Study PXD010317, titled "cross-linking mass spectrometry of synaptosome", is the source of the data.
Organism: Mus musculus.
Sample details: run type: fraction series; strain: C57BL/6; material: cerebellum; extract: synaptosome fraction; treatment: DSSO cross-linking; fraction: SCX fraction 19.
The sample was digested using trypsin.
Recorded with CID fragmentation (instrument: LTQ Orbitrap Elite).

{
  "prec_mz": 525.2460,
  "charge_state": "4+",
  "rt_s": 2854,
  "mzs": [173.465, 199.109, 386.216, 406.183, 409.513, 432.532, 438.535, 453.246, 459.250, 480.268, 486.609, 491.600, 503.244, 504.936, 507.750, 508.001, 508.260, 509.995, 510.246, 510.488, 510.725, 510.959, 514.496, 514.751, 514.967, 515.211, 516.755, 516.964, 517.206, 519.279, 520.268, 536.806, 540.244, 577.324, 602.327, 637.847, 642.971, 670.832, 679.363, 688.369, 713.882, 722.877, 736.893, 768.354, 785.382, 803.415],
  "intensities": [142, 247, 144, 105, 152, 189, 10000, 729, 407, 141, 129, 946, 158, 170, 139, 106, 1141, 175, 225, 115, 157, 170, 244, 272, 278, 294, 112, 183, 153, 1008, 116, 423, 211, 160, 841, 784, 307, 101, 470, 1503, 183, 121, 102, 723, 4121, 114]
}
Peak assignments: none
Assignment: no reliable match
Measured neutral mass: 2096.955 Da